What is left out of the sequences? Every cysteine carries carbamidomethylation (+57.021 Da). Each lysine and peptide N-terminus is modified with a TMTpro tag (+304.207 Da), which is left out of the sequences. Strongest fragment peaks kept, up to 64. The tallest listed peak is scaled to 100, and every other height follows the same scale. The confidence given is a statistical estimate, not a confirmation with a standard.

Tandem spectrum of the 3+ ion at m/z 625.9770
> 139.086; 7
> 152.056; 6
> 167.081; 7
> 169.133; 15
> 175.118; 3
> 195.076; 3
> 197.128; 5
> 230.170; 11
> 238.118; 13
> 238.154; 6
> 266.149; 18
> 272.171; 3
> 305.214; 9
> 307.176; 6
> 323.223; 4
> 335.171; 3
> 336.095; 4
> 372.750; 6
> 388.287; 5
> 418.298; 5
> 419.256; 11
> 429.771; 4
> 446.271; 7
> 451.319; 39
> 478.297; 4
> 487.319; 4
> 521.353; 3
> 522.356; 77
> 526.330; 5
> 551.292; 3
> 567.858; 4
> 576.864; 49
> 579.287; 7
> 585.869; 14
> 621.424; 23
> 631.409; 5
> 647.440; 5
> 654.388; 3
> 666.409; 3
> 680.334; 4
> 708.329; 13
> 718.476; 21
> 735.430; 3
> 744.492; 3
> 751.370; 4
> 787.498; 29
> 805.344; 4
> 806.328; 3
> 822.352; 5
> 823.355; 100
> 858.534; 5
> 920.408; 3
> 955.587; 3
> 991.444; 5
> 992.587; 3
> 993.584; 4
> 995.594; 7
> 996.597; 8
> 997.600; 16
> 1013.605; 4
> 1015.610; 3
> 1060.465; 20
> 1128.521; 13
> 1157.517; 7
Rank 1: NCEDPAS[Phospho]PVAK (confidence 99%)
PTMs: phosphorylation on S7 | Calculated monoisotopic mass: 1874.9095 Da | Share of listed intensity explained: 60% | Bond coverage: 10 of 10 | Protein's organism: Mus musculus | Precursor neutral mass: 1874.909 Da
Matched peaks:
- internal PV-CO, 169.133
- internal PV, 197.128
- intact tag, 305.214
- internal PAS[Phospho], 336.095
- b1+, 419.256
- y6-H3PO4++, 429.771
- y1+, 451.319
- y7-H3PO4++, 478.297
- y2+, 522.356
- a2+, 551.292
- b2+, 579.287
- y3+, 621.424
- a3+, 680.334
- b3+, 708.329
- y4+, 718.476
- y5-H3PO4+, 787.498
- b4-H2O+, 805.344
- b4-NH3+, 806.328
- b4+, 823.355
- y6-H3PO4+, 858.534
- b5+, 920.408
- y7-H3PO4+, 955.587
- b6+, 991.444
- b7-H3PO4+, 1060.465
- b8-H3PO4+, 1157.517

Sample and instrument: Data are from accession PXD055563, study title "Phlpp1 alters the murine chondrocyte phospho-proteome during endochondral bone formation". Organism: Mus musculus. Experimental condition: material: chondrocytes; extract: phosphopeptide enriched (Fe-NTA); fraction: 01. Peptides were generated by digestion with trypsin. Instrument = Orbitrap Fusion Lumos.